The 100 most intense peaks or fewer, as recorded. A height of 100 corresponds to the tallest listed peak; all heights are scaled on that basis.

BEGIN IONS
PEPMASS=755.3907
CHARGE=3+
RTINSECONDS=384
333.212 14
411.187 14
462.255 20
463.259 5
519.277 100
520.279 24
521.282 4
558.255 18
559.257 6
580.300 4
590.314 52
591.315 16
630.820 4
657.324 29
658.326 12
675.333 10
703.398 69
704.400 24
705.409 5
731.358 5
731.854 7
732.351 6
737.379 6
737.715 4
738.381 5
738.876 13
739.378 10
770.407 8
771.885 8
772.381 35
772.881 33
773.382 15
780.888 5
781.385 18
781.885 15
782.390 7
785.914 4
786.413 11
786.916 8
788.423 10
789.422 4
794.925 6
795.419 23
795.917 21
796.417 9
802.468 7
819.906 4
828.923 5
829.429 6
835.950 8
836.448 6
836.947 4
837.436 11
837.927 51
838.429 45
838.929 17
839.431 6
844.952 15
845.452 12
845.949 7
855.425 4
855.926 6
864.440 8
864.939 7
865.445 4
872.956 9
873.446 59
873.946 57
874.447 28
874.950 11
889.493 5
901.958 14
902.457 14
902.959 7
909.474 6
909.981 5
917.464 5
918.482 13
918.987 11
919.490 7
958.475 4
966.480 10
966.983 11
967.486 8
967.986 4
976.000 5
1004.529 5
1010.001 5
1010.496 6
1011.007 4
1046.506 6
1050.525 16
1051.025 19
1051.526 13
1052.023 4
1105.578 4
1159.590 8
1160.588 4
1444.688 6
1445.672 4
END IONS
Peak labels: y3 333.212; y4 462.255; y5 519.277; y6 590.314; y7 703.398; y8 802.468; y9 889.493; y10 1004.529; y11 1105.578; y14++ 738.876; y15++ 795.419; y16++ 844.952; y17++ 918.482; y18++ 976.000; b6 675.333; b7 788.423; b8 917.464; b9 1046.506; b10 1159.590; y15-H2O++ 786.413; y16-H2O++ 835.950; y17-H2O++ 909.474; b4-H2O 411.187; b5-H2O 558.255; b6-H2O 657.324; b7-H2O 770.407; b13-H2O 1444.688; b13-NH3 1445.672; y4 isotope 463.259; y5 isotope 520.279; y5 2nd isotope 521.282; b5-H2O isotope 559.257; y6 isotope 591.315; b6-H2O isotope 658.326; y7 isotope 704.400; y7 2nd isotope 705.409; y14++ isotope 739.378; y15-H2O++ isotope 786.916; b7 isotope 789.422; y15++ isotope 795.917; y15++ 2nd isotope 796.417; y16-H2O++ isotope 836.448; y16-H2O++ 2nd isotope 836.947; y16++ isotope 845.452; y16++ 2nd isotope 845.949; y17-H2O++ isotope 909.981; y17++ isotope 918.987; y17++ 2nd isotope 919.490; b10 isotope 1160.588
Assignment: EALDFVIEEITN(deam)SVLAGESVK, 0.99
Modified residues: deamidation on N12 | Formula: C100H162N22O37 | Share of listed intensity explained: 51% | Bonds covered: 16 of 20 | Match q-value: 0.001 | Precursor neutral mass: 2263.150 Da | Order not fixed by the main ion series: E1-L3, S19-K21

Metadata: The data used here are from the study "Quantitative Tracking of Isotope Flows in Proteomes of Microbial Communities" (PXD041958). Sample details: organism: acid mine drainage microbial community; material: biofilm; time: time point 0; setting: laboratory bioreactor, 40 °C, aerobic. Digestion enzyme: trypsin. Fragmentation was carried out by CID, with LTQ Orbitrap Velos as the instrument.